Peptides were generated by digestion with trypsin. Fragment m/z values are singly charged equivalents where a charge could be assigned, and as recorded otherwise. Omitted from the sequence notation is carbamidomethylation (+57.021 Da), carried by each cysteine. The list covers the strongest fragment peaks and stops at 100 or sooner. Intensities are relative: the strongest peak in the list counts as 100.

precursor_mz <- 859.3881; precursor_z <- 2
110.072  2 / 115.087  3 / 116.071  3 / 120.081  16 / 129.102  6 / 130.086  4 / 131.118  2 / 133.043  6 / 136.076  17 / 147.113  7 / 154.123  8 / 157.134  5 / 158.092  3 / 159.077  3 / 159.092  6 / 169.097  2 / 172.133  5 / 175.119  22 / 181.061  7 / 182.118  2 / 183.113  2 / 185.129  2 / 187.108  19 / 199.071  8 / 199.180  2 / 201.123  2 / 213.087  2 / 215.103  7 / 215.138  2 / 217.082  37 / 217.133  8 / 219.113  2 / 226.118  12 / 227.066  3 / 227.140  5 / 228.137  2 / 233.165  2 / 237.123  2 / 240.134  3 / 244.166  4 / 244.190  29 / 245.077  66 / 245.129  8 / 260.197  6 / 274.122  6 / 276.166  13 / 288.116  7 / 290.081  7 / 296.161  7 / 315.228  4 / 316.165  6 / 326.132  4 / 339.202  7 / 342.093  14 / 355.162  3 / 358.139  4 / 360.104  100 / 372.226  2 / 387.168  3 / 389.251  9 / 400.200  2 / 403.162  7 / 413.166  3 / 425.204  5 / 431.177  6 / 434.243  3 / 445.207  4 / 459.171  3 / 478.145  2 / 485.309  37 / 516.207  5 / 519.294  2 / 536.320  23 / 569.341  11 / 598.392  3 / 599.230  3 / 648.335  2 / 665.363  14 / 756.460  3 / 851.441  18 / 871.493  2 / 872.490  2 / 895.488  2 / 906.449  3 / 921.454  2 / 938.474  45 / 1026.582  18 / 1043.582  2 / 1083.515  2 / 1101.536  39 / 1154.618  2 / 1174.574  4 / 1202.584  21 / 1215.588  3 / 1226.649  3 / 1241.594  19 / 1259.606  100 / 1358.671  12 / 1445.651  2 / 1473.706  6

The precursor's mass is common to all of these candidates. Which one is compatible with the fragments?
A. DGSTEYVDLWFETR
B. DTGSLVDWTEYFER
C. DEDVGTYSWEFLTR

It's C: DEDVGTYSWEFLTR.

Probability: 0.99
Fragment assignments:
175.119  y1+
276.166  y2+
389.251  y3+
536.320  y4+
665.363  y5+
851.441  y6+
938.474  y7+
1101.536  y8+
1202.584  y9+
1259.606  y10+
1358.671  y11+
1473.706  y12+
245.077  b2+
360.104  b3+
459.171  b4+
158.092  y1-NH3+
372.226  y3-NH3+
519.294  y4-NH3+
648.335  y5-NH3+
921.454  y7-NH3+
1241.594  y10-H2O+
227.066  b2-H2O+
342.093  b3-H2O+
599.230  b6-H2O+
217.082  a2+
431.177  a4+
159.077  internal GT
187.108  internal DV-CO
215.103  internal DV
215.138  internal LT
403.162  internal SWE
120.081  imm. F
136.076  imm. Y
159.092  imm. W